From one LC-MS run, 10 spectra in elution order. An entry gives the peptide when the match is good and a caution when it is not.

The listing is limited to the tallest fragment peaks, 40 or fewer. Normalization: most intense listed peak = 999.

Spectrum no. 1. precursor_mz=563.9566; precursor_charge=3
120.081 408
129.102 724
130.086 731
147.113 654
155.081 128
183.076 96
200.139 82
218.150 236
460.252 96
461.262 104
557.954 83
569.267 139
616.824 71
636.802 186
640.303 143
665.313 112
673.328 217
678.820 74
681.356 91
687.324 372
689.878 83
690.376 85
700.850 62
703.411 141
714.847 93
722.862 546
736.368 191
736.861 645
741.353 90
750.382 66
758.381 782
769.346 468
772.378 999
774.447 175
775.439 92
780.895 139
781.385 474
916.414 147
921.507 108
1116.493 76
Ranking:
* EAE[Dehydrated]TRAEFAERTVAK [very low, 35%]
* E[Dehydrated]AETRAEFAERTVAK [very low, 30%]
* EAETRAE[Dehydrated]FAERTVAK [very low, 10%]
* EAET[Dehydrated]RAEFAERTVAK [very low, 10%]
Assignments (first sequence): imm F at 120.081; y1-H2O at 129.102; y1-NH3 at 130.086; y1 at 147.113; b2-H2O at 183.076; y2-H2O at 200.139; y2 at 218.150; y12 3+ at 460.252; y8 2+ at 461.262; prec-H2O 3+ at 557.954; b5 at 569.267; b11 2+ at 636.802; b6 at 640.303; y12-NH3 2+ at 681.356; b12 2+ at 687.324; y12 2+ at 689.878; y12 2+ 13C at 690.376; y6 at 703.411; b13 2+ at 736.861; a7 at 741.353; b7 at 769.346; b14 2+ at 772.378; y7 at 774.447; b8 at 916.414; y8 at 921.507; b10 at 1116.493

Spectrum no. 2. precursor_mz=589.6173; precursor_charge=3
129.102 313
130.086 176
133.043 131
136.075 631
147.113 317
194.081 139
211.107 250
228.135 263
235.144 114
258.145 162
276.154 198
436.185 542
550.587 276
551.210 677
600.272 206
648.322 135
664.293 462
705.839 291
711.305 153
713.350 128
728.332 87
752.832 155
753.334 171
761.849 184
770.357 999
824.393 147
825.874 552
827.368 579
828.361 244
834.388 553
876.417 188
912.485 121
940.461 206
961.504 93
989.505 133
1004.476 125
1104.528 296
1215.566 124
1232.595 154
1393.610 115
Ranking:
* VQEDRAQLYIDC[Carbamidomethyl]EK [very high, 99%]
Modifications: carbamidomethylation on C12 | Chemical formula: C74H119N21O27S | Precursor error: -0.2 ppm | Matched intensity: 71%
Assignments: y1-H2O at 129.102; y1-NH3 at 130.086; imm C(cam) at 133.043; imm Y at 136.075; y1 at 147.113; b2-NH3 at 211.107; b2 at 228.135; y2-H2O at 258.145; y2 at 276.154; y3 at 436.185; y4 at 551.210; y10 2+ at 648.322; y5 at 664.293; y11 2+ at 705.839; y12-NH3 2+ at 761.849; y12 2+ at 770.357; y13-NH3 2+ at 825.874; y6 at 827.368; y13 2+ at 834.388; y7 at 940.461

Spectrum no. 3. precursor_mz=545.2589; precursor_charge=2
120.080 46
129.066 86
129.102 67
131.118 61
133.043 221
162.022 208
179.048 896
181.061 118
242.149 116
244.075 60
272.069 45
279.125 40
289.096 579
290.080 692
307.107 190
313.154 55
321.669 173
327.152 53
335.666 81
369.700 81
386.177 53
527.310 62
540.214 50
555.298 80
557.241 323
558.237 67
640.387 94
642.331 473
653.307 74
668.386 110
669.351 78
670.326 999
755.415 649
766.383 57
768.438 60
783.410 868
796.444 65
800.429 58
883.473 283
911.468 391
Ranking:
* DNRGNLLQC[Carbamidomethyl] [very high, 99%]
Modifications: carbamidomethylation on C9 | Chemical formula: C42H72N16O16S | Precursor error: -0.0 ppm | Matched intensity: 80%
Assignments: imm C(cam) at 133.043; y1 at 179.048; int(LQ) at 242.149; b5 2+ at 279.125; y2-H2O at 289.096; y2-NH3 at 290.080; y2 at 307.107; b6-NH3 2+ at 327.152; b6 2+ at 335.666; b3 at 386.177; b5-NH3 at 540.214; b5 at 557.241; a6 at 642.331; b6 at 670.326; a7 at 755.415; b7-NH3 at 766.383; b7 at 783.410; a8 at 883.473; b8 at 911.468

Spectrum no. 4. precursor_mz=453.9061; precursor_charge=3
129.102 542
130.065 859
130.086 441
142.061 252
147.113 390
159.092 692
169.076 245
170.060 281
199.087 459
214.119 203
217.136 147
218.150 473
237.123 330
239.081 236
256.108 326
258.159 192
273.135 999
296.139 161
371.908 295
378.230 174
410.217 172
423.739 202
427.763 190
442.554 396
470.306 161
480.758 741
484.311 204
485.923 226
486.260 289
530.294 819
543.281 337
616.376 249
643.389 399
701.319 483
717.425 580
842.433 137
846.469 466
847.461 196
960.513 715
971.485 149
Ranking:
* NWVNETLREAK [very high, 99%]
Modifications: none | Chemical formula: C59H94N18O19 | Precursor error: +1.6 ppm | Matched intensity: 51%
Assignments: y1-H2O at 129.102; y1-NH3 at 130.086; y1 at 147.113; imm W at 159.092; int(VN) at 214.119; y2 at 218.150; a2 at 273.135; y7 2+ at 423.739; y8 2+ at 480.758; y9 2+ at 530.294; y5 at 616.376; y6 at 717.425; y7 at 846.469; y8 at 960.513

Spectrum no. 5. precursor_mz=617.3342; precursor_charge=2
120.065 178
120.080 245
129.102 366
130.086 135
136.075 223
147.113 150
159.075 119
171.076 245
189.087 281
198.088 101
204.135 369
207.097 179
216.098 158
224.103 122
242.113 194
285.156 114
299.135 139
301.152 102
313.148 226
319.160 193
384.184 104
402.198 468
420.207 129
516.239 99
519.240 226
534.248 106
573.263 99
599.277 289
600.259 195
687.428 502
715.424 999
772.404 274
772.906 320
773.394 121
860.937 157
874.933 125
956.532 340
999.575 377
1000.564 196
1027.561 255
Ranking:
* GLFRAAVPSGAST [moderate, 75%]
Assignments: y1 at 120.065; imm F at 120.080; y2-H2O at 189.087; int(SGA-H2O) at 198.088; y2 at 207.097; int(SGA) at 216.098; int(PSG-H2O) at 224.103; int(PSG) at 242.113; int(PSGA) at 313.148; y6 at 519.240; a7 at 687.428; b7 at 715.424; b10 at 956.532; a11 at 999.575; b11 at 1027.561

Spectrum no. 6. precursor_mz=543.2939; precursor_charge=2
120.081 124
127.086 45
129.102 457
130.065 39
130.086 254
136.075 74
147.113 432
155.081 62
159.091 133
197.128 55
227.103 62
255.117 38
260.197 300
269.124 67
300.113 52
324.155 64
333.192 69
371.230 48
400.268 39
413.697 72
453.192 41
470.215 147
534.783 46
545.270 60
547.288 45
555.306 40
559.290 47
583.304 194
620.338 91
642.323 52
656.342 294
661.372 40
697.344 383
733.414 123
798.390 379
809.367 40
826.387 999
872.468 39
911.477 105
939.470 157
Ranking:
* C[Pyro-carbamidomethyl]RGILNEIK [moderate, 70%]
Assignments: y1-H2O at 129.102; y1-NH3 at 130.086; y1 at 147.113; y2 at 260.197; b2 at 300.113; y3-H2O at 371.230; b7 2+ at 413.697; b4-NH3 at 453.192; b4 at 470.215; prec-NH3 2+ at 534.783; a5 at 555.306; b5 at 583.304; b6 at 697.344; a7 at 798.390; b7-NH3 at 809.367; b7 at 826.387; a8 at 911.477; b8 at 939.470

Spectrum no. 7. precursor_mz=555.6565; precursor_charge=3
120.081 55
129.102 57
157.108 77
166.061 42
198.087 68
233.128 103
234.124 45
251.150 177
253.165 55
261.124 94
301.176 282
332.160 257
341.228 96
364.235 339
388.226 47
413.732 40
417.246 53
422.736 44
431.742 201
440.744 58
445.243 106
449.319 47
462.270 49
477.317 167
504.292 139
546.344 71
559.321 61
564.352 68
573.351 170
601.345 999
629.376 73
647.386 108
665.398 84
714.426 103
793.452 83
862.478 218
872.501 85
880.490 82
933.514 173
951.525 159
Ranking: not identified

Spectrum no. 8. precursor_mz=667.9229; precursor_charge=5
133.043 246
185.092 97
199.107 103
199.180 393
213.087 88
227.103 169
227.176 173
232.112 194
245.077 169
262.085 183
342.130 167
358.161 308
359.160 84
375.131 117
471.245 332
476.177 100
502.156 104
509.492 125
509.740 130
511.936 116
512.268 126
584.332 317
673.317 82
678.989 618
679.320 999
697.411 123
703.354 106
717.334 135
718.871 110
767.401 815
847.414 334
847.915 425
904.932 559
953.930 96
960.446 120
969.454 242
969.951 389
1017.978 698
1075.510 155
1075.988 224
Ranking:
* ILDELLQTC[Carbamidomethyl]VDPEDC[Carbamidomethyl]PVC[Carbamidomethyl]EVAGRRFASGK at M+1 [high, 85%]
Modifications: carbamidomethylation on C9, carbamidomethylation on C15 and carbamidomethylation on C18 | Chemical formula: C140H228N40O48S3 | Matched intensity: 86%
Assignments: imm C(cam) at 133.043; int(DP-CO) at 185.092; int(PE-CO) at 199.107; a2 at 199.180; int(DP) at 213.087; int(PE) at 227.103; b2 at 227.176; int(DE) at 245.077; int(TC[Carbamidomethyl]) at 262.085; int(DPE) at 342.130; int(LDE) at 358.161; int(C[Carbamidomethyl]VD) at 375.131; b4 at 471.245; y14 3+ at 511.936; y14 3+ 13C at 512.268; b5 at 584.332; y18 3+ at 678.989; y18 3+ 13C at 679.320; b6 at 697.411; y19 3+ at 717.334; y13 2+ at 718.871; y14 2+ at 767.401; y15 2+ at 847.414; y15 2+ 13C at 847.915; y16 2+ at 904.932; y17-H2O 2+ at 960.446; y17 2+ at 969.454; y17 2+ 13C at 969.951; y18 2+ at 1017.978

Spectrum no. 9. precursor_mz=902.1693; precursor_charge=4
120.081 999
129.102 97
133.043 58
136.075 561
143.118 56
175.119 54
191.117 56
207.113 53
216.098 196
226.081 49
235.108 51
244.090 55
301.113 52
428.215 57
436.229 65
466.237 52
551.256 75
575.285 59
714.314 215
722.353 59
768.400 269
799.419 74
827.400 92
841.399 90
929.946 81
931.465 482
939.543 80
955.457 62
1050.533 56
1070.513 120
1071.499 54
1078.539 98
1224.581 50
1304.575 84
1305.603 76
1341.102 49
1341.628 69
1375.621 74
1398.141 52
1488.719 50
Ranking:
* YNLNFHEAQQAC[Carbamidomethyl]LDQDAVIASFDQLYDAW[Trp->Kynurenin]R [low, 40%]
Assignments: imm F at 120.081; imm C(cam) at 133.043; imm Y at 136.075; y1 at 175.119; int(SF-CO) at 207.113; int(DQ-CO) at 216.098; int(SF) at 235.108; int(DQ) at 244.090; y3 at 436.229; y4 at 551.256; y5 at 714.314; y6 at 827.400; y7 at 955.457; y10 at 1304.575; y11 at 1375.621; y12 at 1488.719

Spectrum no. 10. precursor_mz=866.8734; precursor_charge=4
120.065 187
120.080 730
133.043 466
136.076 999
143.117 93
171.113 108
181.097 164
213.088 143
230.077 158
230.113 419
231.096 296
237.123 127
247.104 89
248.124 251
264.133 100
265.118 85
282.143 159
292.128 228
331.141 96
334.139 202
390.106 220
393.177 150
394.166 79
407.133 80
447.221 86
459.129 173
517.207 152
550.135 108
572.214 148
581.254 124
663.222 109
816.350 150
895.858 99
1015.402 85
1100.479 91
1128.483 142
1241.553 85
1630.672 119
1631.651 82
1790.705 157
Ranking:
* DNC[Carbamidomethyl]C[Carbamidomethyl]ILDERFGSYC[Carbamidomethyl]PTTC[Carbamidomethyl]GIADFLSTYQT [high, 90%]
Modifications: carbamidomethylation on C3, carbamidomethylation on C4, carbamidomethylation on C14 and carbamidomethylation on C18 | Chemical formula: C146H218N38O52S4 | Precursor error: +5.2 ppm | Matched intensity: 79%
Assignments: y1 at 120.065; imm F at 120.080; imm C(cam) at 133.043; imm Y at 136.076; int(GI-CO) at 143.117; int(GI) at 171.113; b2 at 230.077; y2-H2O at 230.113; y2-NH3 at 231.096; int(TY-CO) at 237.123; y2 at 248.124; int(YQ-CO) at 264.133; int(TY) at 265.118; int(YQ) at 292.128; int(C[Carbamidomethyl]GI) at 331.141; int(ADF) at 334.139; b3 at 390.106; y3-H2O at 393.177; y3-NH3 at 394.166; int(IADF) at 447.221; int(PTTC[Carbamidomethyl]G) at 517.207; b4 at 550.135; y5-H2O at 581.254; b5 at 663.222; b14 2+ at 895.858; b13 at 1630.672; b14 at 1790.705

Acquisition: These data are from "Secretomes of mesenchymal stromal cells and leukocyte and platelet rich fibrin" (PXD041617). Taxon: Homo sapiens. The study compares the secreted proteome of human bone marrow mesenchymal stromal cells with that of leukocyte- and platelet-rich fibrin, an established growth-factor therapy, in the context of wound healing and regeneration. Conditioned media from three donors per group were analysed by label-free quantitative proteomics, with an additional pooled sample per group. Sample conditions: material: L-PRF conditioned medium; extract: conditioned medium, 3 kDa ultrafiltration. Digestion of the proteins employed trypsin. Measured on LTQ Orbitrap Elite (HCD).